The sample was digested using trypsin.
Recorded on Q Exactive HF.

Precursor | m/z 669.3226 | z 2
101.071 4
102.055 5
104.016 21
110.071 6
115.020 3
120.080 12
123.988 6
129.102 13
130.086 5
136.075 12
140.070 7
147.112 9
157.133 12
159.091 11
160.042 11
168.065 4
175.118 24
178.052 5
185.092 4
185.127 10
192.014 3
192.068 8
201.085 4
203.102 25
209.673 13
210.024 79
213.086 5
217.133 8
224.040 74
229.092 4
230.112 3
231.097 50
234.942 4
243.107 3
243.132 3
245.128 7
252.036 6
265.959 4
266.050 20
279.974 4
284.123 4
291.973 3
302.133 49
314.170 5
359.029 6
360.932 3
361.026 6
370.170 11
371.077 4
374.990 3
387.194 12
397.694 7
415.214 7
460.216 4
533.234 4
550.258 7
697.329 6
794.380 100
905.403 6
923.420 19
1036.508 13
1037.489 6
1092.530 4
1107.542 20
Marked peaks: y1 +R at 175.118, y3 +PD at 387.194, y4 +Y at 550.258, y5 +F at 697.329, y6 +P at 794.380, y6++ at 397.694, y7 +E at 923.420, y8 +L at 1036.508, y9 +A at 1107.542, b2 +TE at 231.097, b3 +A at 302.133, b4 +L at 415.214, y3-NH3 at 370.170, y4-NH3 at 533.234, y7-H2O at 905.403, b2-H2O at 213.086, b3-H2O at 284.123, a2 at 203.102, int AL-CO at 157.133, int AL at 185.127, int EA at 201.085, int PF-CO at 217.133, int LE at 243.132, int PF at 245.128, int EAL at 314.170, E immonium at 102.055, F immonium at 120.080, Y immonium at 136.075
First choice: TEALEPFYPDR
Confidence: 0.99
Monoisotopic mass: 1336.6299 Da; Error: +0.5 ppm; Share of listed intensity explained: 55%; Cleavages seen: 8 of 10